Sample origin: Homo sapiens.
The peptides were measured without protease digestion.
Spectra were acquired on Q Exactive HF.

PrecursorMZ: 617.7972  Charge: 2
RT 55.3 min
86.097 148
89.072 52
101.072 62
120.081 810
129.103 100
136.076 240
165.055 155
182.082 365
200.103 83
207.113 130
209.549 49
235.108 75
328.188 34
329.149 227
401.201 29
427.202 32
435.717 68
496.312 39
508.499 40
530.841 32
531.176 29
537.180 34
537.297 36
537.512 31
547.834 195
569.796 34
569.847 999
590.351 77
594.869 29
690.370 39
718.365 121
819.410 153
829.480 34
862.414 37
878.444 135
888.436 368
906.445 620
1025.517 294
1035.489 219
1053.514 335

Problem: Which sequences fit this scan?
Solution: AQQRYATSFY, probability 0.99

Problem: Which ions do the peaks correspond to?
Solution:
ion	m/z
Q immonium	101.072
F immonium	120.081
Y immonium	136.076
y1	182.082
b2	200.103
YA-CO internal	207.113
YA internal	235.108
y2	329.149
b7-H2O 2+	401.201
a6	690.370
b6	718.365
b7	819.410
a8	878.444
b8-H2O	888.436
b8	906.445
a9	1025.517
y8	1035.489
b9	1053.514

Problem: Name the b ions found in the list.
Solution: b2, b6, b7, b8 and b9.

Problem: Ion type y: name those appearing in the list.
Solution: y1, y2 and y8.

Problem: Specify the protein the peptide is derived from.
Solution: La-related protein 4B (LARP4B, Q92615), residues 333 to 342.